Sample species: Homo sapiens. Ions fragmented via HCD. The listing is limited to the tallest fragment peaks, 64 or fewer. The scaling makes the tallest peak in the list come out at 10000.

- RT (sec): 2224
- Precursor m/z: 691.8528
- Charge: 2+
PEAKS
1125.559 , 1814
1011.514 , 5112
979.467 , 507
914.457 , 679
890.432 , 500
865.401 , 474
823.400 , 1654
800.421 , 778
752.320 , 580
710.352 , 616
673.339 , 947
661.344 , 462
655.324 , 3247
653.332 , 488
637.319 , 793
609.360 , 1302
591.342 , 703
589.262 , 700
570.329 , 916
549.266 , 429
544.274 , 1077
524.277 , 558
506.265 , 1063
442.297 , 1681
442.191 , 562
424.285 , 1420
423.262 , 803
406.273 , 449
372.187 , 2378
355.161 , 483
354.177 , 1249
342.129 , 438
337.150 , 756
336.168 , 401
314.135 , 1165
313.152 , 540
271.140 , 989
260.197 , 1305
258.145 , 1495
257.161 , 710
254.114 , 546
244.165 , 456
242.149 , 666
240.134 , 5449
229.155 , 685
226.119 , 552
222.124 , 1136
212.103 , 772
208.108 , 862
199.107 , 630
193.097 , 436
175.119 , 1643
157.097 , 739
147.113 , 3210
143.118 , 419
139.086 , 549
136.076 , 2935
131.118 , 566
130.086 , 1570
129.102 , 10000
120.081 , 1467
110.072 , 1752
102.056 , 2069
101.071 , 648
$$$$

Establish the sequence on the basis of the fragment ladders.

Since the precursor at m/z 691.8528 has charge 2+, its neutral mass is 1381.691 Da.

y series, reading in from the C-terminus, initial value water plus a proton (19.018):
y1 147.113: +128.095 = K
y2 260.197: +113.084 = L/I
y3 423.262: +163.065 = Y
y4 570.329: +147.067 = F
y6 800.421: +230.092 = a gap (could be E + T, or M + V, in either order)
y7 914.457: +114.036 = N
y8 1011.514: +97.057 = P
y9 1125.559: +114.045 = N
Remainder from the last y ion to MH+: 257.14 = a gap (could be E + K, or R + T, in either order)

Reading the b ions from the N-terminus, with a proton (1.007) as the start:
b2 258.145: +257.138 = a gap (could be E + K, or R + T, in either order)
b3 372.187: +114.042 = N

That gives (257.138 Da)NPN(230.092 Da)FYLK; these steps do not settle the rest. Leu and Ile weigh the same, so both are written L.

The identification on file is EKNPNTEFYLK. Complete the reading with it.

EK weighs 257.138, for the gap of 257.138.
TE weighs 230.090, for the gap of 230.092.
Its calculated mass is 1381.688 Da, and the precursor gives 1381.691.

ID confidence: 0.99
Annotated peaks: {"y1-H2O": 129.10, "b2-H2O": 240.13, "y8": 1011.51, "y1": 147.11, "imm(Y)": 136.08, "b3": 372.19, "a1": 102.06, "y9": 1125.56, "y1-NH3": 130.09, "b2": 258.15, "imm(F)": 120.08, "y2": 260.20, "b3-H2O": 354.18, "y8 2+": 506.27, "y4": 570.33, "y3": 423.26, "y6": 800.42, "internal-NP": 212.10, "internal-PNTEF": 589.26, "y7": 914.46, "internal-PNTEFY": 752.32, "internal-PNTE": 442.19, "internal-PNT": 313.15, "b3-NH3": 355.16}